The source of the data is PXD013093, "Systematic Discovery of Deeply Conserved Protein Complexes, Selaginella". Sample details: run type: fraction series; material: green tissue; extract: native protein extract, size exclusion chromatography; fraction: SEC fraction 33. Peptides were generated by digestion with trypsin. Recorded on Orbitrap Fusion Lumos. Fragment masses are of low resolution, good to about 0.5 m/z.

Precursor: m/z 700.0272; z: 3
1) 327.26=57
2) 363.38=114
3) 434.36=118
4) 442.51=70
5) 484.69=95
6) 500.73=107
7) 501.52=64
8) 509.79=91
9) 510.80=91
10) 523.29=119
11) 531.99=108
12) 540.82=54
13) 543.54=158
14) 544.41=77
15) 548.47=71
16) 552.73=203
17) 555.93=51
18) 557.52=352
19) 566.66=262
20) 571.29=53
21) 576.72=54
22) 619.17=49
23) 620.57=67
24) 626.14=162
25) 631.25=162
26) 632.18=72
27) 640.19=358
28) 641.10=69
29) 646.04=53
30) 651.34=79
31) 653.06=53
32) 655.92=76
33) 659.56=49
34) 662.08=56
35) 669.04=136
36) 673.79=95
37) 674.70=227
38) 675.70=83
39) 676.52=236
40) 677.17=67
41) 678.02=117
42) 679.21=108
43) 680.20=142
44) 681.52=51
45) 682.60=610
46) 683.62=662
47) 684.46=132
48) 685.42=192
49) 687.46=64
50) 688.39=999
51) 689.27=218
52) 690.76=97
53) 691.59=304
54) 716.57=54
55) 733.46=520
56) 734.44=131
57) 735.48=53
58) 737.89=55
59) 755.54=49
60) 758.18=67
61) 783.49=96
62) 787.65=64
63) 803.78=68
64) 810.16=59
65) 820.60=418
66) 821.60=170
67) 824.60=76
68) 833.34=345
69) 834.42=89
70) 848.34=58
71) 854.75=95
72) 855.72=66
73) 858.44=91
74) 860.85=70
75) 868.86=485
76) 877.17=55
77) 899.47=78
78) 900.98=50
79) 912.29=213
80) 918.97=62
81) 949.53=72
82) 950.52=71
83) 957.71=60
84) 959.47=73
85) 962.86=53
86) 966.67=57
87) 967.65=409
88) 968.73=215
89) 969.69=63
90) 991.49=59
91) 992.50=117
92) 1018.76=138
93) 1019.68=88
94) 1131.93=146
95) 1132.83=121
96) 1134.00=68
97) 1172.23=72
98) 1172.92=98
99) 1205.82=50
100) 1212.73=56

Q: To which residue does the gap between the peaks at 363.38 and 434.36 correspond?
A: They sit 70.98 apart, and that matches alanine (A) (residue mass 71.04).

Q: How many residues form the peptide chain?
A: Residue count: 19.

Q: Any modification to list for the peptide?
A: No.

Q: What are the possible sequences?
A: RGLLFSDQTLFSGNQASTR 99%

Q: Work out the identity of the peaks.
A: {"b3": 327.26, "y3": 363.38, "y4": 434.36, "y9++": 484.69, "b9++": 509.79, "b10-H2O++": 557.52, "b10++": 566.66, "b11-H2O++": 631.25, "b11++": 640.19, "b6 or b12-H2O++": 674.70, "y6": 676.52, "b12++": 683.62, "y7": 733.46, "y7 isotope": 734.44, "y8": 820.60, "y8 isotope": 821.60, "b15++": 833.34, "b16++": 868.86, "b17++": 912.29, "y9": 967.65, "y9 isotope": 968.73, "b9": 1018.76, "b9 isotope": 1019.68, "b10": 1131.93, "b10 isotope": 1132.83}

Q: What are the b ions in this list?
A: b3, b9, b10, b11, b12, b15, b16 and b17.

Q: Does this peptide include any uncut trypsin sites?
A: 1 missed: after R1.

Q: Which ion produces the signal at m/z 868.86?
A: m/z 868.86 is due to b16++, that is, the first 16 residues (RGLLFSDQTLFSGNQA), charge 2+.